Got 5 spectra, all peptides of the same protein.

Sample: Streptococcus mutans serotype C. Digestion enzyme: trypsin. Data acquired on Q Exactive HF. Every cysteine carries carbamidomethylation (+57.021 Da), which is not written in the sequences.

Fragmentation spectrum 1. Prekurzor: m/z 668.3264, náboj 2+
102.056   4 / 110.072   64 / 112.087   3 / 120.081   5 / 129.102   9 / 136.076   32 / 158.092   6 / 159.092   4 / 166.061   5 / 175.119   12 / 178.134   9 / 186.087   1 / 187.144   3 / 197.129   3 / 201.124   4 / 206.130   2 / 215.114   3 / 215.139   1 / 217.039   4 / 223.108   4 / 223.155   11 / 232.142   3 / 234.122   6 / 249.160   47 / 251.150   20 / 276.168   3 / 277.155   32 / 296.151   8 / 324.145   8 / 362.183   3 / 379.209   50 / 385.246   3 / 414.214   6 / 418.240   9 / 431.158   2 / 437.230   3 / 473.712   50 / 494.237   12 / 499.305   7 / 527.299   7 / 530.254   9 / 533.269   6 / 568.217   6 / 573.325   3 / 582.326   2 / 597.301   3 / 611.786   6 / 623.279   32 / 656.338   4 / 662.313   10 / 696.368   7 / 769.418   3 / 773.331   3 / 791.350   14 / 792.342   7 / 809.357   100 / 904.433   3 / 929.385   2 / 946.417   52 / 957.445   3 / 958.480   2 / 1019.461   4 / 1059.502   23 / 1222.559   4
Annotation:
| m/z | ion |
|---|---|
| 175.119 | y1 |
| 232.142 | y2 |
| 379.209 | y3 |
| 494.237 | y4 |
| 623.279 | y5 |
| 809.357 | y6 |
| 946.417 | y7 |
| 473.712 | y7²⁺ |
| 1059.502 | y8 |
| 530.254 | y8²⁺ |
| 1222.559 | y9 |
| 611.786 | y9²⁺ |
| 277.155 | b2 |
| 527.299 | b4 |
| 957.445 | b7 |
| 158.092 | y1-NH3 |
| 215.114 | y2-NH3 |
| 362.183 | y3-NH3 |
| 791.350 | y6-H2O |
| 929.385 | y7-NH3 |
| 249.160 | a2 |
| 499.305 | a4 |
| 223.155 | LH-CO internal |
| 251.150 | LH internal |
| 296.151 | HW-CO internal |
| 324.145 | HW internal |
| 414.214 | YLH internal |
| 431.158 | WED internal |
| 437.230 | LHW internal |
| 568.217 | HWED internal |
| 102.056 | imm. E |
| 110.072 | imm. H |
| 112.087 | imm. R-NH3 |
| 120.081 | imm. F |
| 136.076 | imm. Y |
| 159.092 | imm. W |
Best hit: LYLHWEDFGR
Probability: 0.99
Alternative assignments: none found
Probable second peptide in the scan: NPKGEAVITEVKGQVTDIEEDAATR (4+), giving y2 276.168, y4 418.240, y5 533.269, b6 597.301, y6 662.313, b7 696.368, y8 904.433, y9 1019.461

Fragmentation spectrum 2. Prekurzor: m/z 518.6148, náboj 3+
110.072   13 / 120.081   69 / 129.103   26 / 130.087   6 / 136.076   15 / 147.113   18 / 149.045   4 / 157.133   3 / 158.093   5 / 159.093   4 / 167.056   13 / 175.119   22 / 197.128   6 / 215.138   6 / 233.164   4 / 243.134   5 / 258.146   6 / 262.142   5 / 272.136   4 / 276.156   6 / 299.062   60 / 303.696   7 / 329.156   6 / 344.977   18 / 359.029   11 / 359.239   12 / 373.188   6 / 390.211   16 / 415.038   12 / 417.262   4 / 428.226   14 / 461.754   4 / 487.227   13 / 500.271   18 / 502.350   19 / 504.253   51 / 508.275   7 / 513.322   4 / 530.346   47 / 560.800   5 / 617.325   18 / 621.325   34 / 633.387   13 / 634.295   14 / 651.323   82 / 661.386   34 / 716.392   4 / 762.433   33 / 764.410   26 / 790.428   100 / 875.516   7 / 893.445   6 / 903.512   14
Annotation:
| m/z | ion |
|---|---|
| 175.119 | y1 |
| 390.211 | y3 |
| 504.253 | y4 |
| 651.323 | y5 |
| 764.410 | y6 |
| 893.445 | y7 |
| 417.262 | b3 |
| 530.346 | b4 |
| 661.386 | b5 |
| 790.428 | b6 |
| 903.512 | b7 |
| 158.093 | y1-NH3 |
| 272.136 | y2-NH3 |
| 373.188 | y3-NH3 |
| 487.227 | y4-NH3 |
| 634.295 | y5-NH3 |
| 513.322 | b4-NH3 |
| 502.350 | a4 |
| 633.387 | a5 |
| 762.433 | a6 |
| 875.516 | a7 |
| 215.138 | EI-CO internal |
| 243.134 | EI internal |
| 120.081 | imm. F |
Best hit: RLFLMEIFNTNR
Probability: 0.99
Alternative assignments: none found

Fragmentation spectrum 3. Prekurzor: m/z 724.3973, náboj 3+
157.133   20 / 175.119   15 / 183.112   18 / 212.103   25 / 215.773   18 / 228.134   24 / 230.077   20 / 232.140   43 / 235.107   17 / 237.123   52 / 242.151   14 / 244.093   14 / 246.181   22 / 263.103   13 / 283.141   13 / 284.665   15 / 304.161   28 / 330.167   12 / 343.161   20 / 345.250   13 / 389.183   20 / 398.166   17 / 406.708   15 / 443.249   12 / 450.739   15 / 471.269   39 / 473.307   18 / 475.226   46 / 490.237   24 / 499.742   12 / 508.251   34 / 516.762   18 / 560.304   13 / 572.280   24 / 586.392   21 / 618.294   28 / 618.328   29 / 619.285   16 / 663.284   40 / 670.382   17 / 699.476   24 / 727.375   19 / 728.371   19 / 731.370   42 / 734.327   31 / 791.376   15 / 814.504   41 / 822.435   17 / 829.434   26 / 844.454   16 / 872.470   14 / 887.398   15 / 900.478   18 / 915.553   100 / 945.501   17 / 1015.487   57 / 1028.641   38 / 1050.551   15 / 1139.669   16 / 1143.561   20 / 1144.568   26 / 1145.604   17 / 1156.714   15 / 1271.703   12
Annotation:
| m/z | ion |
|---|---|
| 246.181 | y2 |
| 345.250 | y3 |
| 473.307 | y4 |
| 586.392 | y5 |
| 699.476 | y6 |
| 814.504 | y7 |
| 915.553 | y8 |
| 1028.641 | y9 |
| 471.269 | b4 |
| 618.328 | b5 |
| 829.434 | b7 |
| 900.478 | b8 |
| 450.739 | b8²⁺ |
| 1015.487 | b9 |
| 508.251 | b9²⁺ |
| 1143.561 | b10 |
| 572.280 | b10²⁺ |
| 1139.669 | y10-NH3 |
| 406.708 | b7-NH3²⁺ |
| 499.742 | b9-NH3²⁺ |
| 872.470 | a8 |
| 212.103 | PN internal |
| 228.134 | QV internal |
| 235.107 | DF-CO internal |
| 242.151 | QL internal |
| 244.093 | DQ internal |
| 263.103 | DF internal |
| 283.141 | PNA internal |
| 330.167 | LTD internal |
| 398.166 | PNAD internal |
| 443.249 | LTDL internal |
| 490.237 | RADF internal |
| 1144.568 | b10 M+1 |
Best hit: KRADFPNADQLTDLLQVVK
Probability: 0.99
Alternative assignments: none found

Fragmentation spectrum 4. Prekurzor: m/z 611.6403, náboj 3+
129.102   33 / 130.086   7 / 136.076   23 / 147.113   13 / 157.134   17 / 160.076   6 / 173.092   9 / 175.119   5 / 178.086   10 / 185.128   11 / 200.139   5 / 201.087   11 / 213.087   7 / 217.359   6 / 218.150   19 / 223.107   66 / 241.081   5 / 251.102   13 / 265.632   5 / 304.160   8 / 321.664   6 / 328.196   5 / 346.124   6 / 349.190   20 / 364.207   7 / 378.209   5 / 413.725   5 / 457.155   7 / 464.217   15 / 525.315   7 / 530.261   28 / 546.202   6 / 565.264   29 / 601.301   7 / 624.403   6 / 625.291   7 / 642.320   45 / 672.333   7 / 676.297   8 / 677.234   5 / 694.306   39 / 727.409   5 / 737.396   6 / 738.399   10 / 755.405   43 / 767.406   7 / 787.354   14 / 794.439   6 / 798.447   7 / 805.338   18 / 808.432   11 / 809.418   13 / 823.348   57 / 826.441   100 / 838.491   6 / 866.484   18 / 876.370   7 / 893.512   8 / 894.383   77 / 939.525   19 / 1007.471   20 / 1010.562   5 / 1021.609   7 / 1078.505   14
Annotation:
| m/z | ion |
|---|---|
| 147.113 | y1 |
| 218.150 | y2 |
| 349.190 | y3 |
| 464.217 | y4 |
| 565.264 | y5 |
| 694.306 | y6 |
| 823.348 | y7 |
| 894.383 | y8 |
| 1007.471 | y9 |
| 1078.505 | y10 |
| 200.139 | b2 |
| 328.196 | b3 |
| 642.320 | b6 |
| 321.664 | b6²⁺ |
| 755.405 | b7 |
| 378.209 | b7²⁺ |
| 826.441 | b8 |
| 413.725 | b8²⁺ |
| 939.525 | b9 |
| 1010.562 | b10 |
| 129.102 | y1-H2O |
| 130.086 | y1-NH3 |
| 676.297 | y6-H2O |
| 805.338 | y7-H2O |
| 876.370 | y8-H2O |
| 625.291 | b6-NH3 |
| 737.396 | b7-H2O |
| 808.432 | b8-H2O |
| 809.418 | b8-NH3 |
| 727.409 | a7 |
| 798.447 | a8 |
| 157.134 | LA-CO internal |
| 173.092 | AE-CO internal |
| 185.128 | LA internal |
| 201.087 | AE internal |
| 346.124 | ETD internal |
Best hit: KAQEQGLALAEETDMAK
Probability: 0.99
Alternative assignments: none found
Probable second peptide in the scan: RLPSAVNQPKDYSSIDAAPEER (4+), giving y1 175.119, y2 304.160, b5 525.315, y6 672.333, y7 787.354, b8 866.484

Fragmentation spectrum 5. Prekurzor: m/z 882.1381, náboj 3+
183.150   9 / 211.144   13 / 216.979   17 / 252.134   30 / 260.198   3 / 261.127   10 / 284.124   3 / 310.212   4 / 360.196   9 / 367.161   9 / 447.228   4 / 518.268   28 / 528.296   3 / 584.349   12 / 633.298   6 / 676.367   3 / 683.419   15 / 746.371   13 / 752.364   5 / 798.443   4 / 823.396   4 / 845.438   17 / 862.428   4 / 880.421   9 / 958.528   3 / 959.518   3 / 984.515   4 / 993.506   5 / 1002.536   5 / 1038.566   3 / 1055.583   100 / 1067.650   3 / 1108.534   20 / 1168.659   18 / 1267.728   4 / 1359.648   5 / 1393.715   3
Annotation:
| m/z | ion |
|---|---|
| 447.228 | y4 |
| 518.268 | y5 |
| 633.298 | y6 |
| 746.371 | y7 |
| 845.438 | y8 |
| 958.528 | y9 |
| 1055.583 | y10 |
| 528.296 | y10²⁺ |
| 1168.659 | y11 |
| 1267.728 | y12 |
| 261.127 | b2 |
| 360.196 | b3 |
| 752.364 | b7 |
| 823.396 | b8 |
| 880.421 | b9 |
| 993.506 | b10 |
| 1108.534 | b11 |
| 1038.566 | y10-NH3 |
| 1002.536 | y21-NH3²⁺ |
| 1359.648 | b14-H2O |
| 183.150 | LP-CO internal |
| 211.144 | LP internal |
| 284.124 | DPA internal |
| 310.212 | VLP internal |
Best hit: LM[Oxidation]VYTGAAGIDPATVLPLVIDAGTNR
Probability: 0.99
Alternative assignments: none found

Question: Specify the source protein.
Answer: Malolactic enzyme (IGS65_008360, A0AAX1K1Q5).

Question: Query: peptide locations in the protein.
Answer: RLFLMEIFNTNR (60-71), LMVYTGAAGIDPATVLPLVIDAGTNR (164-189), LYLHWEDFGR (229-238), KRADFPNADQLTDLLQVVK (346-364), KAQEQGLALAEETDMAK (513-529).

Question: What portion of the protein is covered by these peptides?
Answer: That is 84 of 540 residues, so 16%.